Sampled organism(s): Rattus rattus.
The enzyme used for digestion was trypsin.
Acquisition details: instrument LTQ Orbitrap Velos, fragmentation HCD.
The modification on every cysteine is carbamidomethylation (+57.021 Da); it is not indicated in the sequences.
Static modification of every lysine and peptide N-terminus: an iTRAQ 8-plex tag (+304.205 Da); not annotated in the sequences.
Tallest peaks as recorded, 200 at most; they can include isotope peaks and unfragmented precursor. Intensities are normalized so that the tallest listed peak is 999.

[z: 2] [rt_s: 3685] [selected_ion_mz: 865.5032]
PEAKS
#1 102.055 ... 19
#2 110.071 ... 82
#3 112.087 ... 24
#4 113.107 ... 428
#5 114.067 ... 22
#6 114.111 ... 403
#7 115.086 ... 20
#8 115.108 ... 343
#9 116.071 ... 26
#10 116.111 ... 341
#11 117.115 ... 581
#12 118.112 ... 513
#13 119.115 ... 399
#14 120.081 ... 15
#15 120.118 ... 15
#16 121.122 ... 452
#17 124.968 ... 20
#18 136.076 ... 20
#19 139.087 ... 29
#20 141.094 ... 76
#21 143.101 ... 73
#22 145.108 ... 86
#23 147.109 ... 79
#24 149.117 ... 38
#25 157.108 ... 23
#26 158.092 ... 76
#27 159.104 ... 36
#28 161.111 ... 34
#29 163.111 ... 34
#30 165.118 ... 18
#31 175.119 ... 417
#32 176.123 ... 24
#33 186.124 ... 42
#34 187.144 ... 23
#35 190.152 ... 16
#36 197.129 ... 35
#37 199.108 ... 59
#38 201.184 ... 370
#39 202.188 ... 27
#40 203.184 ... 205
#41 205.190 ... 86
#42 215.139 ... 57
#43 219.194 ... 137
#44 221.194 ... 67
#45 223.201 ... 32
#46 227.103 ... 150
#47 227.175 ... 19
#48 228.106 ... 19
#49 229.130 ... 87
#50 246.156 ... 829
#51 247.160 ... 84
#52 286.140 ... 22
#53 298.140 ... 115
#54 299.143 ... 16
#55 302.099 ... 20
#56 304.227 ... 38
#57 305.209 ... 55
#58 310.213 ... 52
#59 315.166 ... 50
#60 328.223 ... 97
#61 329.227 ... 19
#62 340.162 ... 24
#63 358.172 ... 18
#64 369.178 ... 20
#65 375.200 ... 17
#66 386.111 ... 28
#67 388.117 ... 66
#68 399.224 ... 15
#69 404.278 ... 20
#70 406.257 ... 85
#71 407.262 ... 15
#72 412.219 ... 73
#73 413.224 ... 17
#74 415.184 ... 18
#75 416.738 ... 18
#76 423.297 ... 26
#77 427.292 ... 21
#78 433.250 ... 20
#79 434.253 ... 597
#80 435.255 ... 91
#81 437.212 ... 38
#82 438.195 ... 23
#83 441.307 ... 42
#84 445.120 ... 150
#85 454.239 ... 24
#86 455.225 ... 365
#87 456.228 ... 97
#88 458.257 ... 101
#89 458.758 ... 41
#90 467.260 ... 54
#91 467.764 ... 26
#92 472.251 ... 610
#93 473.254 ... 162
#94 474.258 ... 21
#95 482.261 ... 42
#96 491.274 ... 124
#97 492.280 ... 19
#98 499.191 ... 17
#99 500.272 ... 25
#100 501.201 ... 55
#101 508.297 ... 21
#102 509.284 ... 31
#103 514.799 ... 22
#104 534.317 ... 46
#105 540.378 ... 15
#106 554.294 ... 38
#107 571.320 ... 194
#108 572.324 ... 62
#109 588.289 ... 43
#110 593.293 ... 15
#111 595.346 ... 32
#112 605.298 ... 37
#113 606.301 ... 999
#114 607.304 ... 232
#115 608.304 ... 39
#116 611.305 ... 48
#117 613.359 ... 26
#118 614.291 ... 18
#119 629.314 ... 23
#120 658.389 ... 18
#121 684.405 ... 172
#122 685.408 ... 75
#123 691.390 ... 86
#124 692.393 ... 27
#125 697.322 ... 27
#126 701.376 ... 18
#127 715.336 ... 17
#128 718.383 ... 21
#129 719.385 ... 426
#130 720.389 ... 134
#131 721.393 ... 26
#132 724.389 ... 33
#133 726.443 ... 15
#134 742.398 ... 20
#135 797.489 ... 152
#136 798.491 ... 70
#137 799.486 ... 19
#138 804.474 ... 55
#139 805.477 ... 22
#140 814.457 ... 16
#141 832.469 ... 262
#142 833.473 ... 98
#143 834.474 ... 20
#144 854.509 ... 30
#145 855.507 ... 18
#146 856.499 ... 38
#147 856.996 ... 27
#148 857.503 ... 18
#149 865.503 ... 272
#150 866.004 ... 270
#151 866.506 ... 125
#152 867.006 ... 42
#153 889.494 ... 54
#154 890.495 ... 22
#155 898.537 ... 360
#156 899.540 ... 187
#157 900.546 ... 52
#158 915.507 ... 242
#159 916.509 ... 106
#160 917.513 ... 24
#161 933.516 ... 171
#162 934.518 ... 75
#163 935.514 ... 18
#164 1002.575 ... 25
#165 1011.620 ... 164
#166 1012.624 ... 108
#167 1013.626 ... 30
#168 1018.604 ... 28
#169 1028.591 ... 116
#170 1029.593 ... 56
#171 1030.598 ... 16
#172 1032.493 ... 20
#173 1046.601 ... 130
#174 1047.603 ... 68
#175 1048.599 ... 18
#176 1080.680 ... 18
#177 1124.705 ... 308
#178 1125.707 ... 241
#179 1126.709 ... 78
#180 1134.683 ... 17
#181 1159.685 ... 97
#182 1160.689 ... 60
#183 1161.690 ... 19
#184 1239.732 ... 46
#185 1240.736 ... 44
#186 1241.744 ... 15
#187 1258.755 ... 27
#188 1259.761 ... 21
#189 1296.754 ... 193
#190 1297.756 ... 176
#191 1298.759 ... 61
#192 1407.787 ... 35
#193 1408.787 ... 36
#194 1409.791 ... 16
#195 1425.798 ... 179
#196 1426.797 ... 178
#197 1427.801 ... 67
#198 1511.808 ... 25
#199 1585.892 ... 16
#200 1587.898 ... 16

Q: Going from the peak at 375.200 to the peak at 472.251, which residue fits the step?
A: Here the gap is 97.051, a match for proline (P) with its residue mass of 97.053.

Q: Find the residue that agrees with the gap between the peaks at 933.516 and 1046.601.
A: gap=113.085; residue=leucine or isoleucine (L/I); residue mass=113.084

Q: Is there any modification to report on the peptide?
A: Nope.

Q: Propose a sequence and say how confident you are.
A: EGDLITLLVPEAR (0.99)

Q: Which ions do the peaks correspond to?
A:
102.055	Imm-E
112.087	Imm-R-NH3
113.107	tag reporter
114.111	tag reporter
115.108	tag reporter
116.111	tag reporter
117.115	tag reporter
118.112	tag reporter
119.115	tag reporter
120.118	tag reporter
121.122	tag reporter
157.108	y(1)-H2O
158.092	y(1)-NH3
175.119	y(1)
176.123	y(1) isotope
187.144	int(IT-CO)
197.129	int(VP)
199.108	int(PE-CO)
215.139	int(IT)
227.103	int(PE)
227.175	int(LI)
228.106	int(PE) isotope
229.130	y(2)-NH3
246.156	y(2)
247.160	y(2) isotope
286.140	int(GDL)
298.140	int(PEA)
299.143	int(PEA) isotope
305.209	intact tag
310.213	int(LVP)
328.223	int(LIT)
329.227	int(LIT) isotope
358.172	y(3)-NH3
375.200	y(3)
399.224	int(GDLI)
406.257	a(1)
407.262	a(1) isotope
423.297	int(LLVP)
427.292	int(TLLV)
434.253	b(1)
435.255	b(1) isotope
441.307	int(LITL)
454.239	y(4)-H2O
455.225	y(4)-NH3
456.228	y(4)-NH3 isotope
472.251	y(4)
473.254	y(4) isotope
474.258	y(4) 2nd isotope
491.274	b(2)
492.280	b(2) isotope
554.294	y(5)-NH3
571.320	y(5)
572.324	y(5) isotope
588.289	b(3)-H2O
606.301	b(3)
607.304	b(3) isotope
608.304	b(3) 2nd isotope
684.405	y(6)
685.408	y(6) isotope
691.390	a(4)
692.393	a(4) isotope
701.376	b(4)-H2O
719.385	b(4)
720.389	b(4) isotope
721.393	b(4) 2nd isotope
797.489	y(7)
798.491	y(7) isotope
799.486	y(7) 2nd isotope
804.474	a(5)
805.477	a(5) isotope
814.457	b(5)-H2O
832.469	b(5)
833.473	b(5) isotope
834.474	b(5) 2nd isotope
856.499	precursor-H2O 2+
856.996	precursor-H2O 2+ isotope
857.503	precursor-H2O 2+ 2nd isotope
865.503	precursor 2+
866.004	precursor 2+ isotope
866.506	precursor 2+ 2nd isotope
867.006	precursor 2+ 3rd isotope
898.537	y(8)
899.540	y(8) isotope
900.546	y(8) 2nd isotope
915.507	b(6)-H2O
916.509	b(6)-H2O isotope
917.513	b(6)-H2O 2nd isotope
933.516	b(6)
934.518	b(6) isotope
935.514	b(6) 2nd isotope
1011.620	y(9)
1012.624	y(9) isotope
1013.626	y(9) 2nd isotope
1018.604	a(7)
1028.591	b(7)-H2O
1029.593	b(7)-H2O isotope
1030.598	b(7)-H2O 2nd isotope
1046.601	b(7)
1047.603	b(7) isotope
1048.599	b(7) 2nd isotope
1124.705	y(10)
1125.707	y(10) isotope
1126.709	y(10) 2nd isotope
1159.685	b(8)
1160.689	b(8) isotope
1161.690	b(8) 2nd isotope
1239.732	y(11)
1240.736	y(11) isotope
1241.744	y(11) 2nd isotope
1258.755	b(9)
1259.761	b(9) isotope
1296.754	y(12)
1297.756	y(12) isotope
1298.759	y(12) 2nd isotope

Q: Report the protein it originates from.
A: BAR/IMD domain-containing adapter protein 2 (Baiap2, Q6GMN2, Rattus norvegicus), residues 399 to 411.